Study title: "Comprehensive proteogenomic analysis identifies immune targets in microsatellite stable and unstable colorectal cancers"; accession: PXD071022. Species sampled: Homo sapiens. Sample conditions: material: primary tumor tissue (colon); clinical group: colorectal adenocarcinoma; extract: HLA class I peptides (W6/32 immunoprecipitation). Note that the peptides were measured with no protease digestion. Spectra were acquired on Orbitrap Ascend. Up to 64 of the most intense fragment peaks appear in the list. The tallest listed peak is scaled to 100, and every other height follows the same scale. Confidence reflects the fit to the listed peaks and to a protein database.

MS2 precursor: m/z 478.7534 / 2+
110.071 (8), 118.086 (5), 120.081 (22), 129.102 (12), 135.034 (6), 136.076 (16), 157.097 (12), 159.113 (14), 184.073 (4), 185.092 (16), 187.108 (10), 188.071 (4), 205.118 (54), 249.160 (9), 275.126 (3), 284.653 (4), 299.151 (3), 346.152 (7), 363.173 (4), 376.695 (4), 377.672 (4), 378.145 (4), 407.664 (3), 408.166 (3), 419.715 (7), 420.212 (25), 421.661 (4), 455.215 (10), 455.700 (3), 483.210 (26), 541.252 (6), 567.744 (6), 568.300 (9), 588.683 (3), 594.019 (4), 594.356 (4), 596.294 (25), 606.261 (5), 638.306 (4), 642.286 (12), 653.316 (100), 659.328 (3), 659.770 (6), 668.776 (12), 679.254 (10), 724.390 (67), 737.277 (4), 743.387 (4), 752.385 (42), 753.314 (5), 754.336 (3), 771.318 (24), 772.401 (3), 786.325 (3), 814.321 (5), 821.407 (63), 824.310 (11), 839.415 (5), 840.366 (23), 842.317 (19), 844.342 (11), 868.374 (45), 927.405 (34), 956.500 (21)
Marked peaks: 110.071 is immonium H, 118.086 is y1+, 129.102 is int GV-CO, 157.097 is int GV, 187.108 is y2-H2O+, 205.118 is y2+, 275.126 is int HH, 346.152 is b3+, 376.695 is b7++, 420.212 is b8++, 455.215 is a4+, 483.210 is b4+, 568.300 is a5+, 596.294 is b5+, 653.316 is b6+, 724.390 is a7+, 752.385 is b7+, 821.407 is b8-H2O+, 839.415 is b8+, 956.500 is parent+
Ranked matches:
1. (pyro)-QPHHIGVSV	high
Chemical formula: C43H65N13O12
Theoretical neutral mass: 955.4876 Da
Error: +4.9 ppm
Bonds covered: 6 of 8
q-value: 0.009
Source protein: Nuclear factor 1 A-type (NFIA, Q12857)
Residues: 164-172
Measured neutral mass: 955.492 Da
Order not shown by the fragments: Q1-H3